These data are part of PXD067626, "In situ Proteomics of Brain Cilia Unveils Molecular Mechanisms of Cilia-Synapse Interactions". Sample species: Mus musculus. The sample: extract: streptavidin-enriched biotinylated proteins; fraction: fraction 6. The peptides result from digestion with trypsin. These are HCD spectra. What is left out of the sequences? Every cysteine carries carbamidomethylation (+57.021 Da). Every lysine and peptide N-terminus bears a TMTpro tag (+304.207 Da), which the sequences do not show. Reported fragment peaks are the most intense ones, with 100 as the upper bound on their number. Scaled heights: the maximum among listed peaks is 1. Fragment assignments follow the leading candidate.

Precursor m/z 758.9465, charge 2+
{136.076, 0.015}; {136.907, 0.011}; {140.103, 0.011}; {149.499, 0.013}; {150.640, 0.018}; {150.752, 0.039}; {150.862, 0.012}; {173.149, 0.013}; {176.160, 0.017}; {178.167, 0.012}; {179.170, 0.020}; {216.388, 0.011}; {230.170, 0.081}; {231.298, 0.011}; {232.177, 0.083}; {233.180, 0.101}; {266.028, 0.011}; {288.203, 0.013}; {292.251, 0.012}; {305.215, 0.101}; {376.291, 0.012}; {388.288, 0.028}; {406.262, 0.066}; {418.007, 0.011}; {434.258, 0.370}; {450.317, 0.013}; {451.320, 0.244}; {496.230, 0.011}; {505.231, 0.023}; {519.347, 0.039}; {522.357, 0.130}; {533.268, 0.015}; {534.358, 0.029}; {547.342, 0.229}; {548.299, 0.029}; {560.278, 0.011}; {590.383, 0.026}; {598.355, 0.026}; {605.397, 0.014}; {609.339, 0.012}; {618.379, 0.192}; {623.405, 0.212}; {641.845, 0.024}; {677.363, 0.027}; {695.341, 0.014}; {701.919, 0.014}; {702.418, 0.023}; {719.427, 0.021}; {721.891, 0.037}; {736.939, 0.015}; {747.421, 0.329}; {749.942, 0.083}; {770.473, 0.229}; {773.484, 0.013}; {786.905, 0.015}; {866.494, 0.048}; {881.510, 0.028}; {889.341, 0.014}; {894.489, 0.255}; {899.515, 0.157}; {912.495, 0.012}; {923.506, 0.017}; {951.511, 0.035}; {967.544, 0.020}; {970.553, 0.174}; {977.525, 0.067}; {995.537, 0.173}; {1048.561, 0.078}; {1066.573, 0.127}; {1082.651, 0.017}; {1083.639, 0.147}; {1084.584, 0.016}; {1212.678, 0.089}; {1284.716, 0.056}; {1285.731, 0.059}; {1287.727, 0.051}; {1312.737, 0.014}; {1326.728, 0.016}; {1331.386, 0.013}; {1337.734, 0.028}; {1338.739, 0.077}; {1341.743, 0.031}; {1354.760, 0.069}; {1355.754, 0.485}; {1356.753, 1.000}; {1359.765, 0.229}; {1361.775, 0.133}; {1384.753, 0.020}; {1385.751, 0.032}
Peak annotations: y1 = 451.320, y2 = 522.357, y3 = 623.405, y4 = 770.473, y5 = 899.515, y6 = 970.553, y7 = 1083.639, b1 = 434.258, b2 = 547.342, b3 = 618.379, b4 = 747.421, b5 = 894.489, b6 = 995.537, b7 = 1066.573, y3-H2O = 605.397, y5-H2O = 881.510, b6-H2O = 977.525, b7-H2O = 1048.561, a1 = 406.262, a2 = 519.347, a3 = 590.383, a4 = 719.427, a5 = 866.494, a6 = 967.544, parent-H2O++ = 749.942, cleaved tag = 305.215
Potential peptides:
* ELAEFTAK (confident, 99%)
PTMs: only the fixed ones
Formula: C57[13C]14H115N11[15N]4O20
Mass error: -0.6 ppm
Explained intensity: 51%
Cleavages seen: 7 of 7
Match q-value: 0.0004
Residues the ladder does not order: none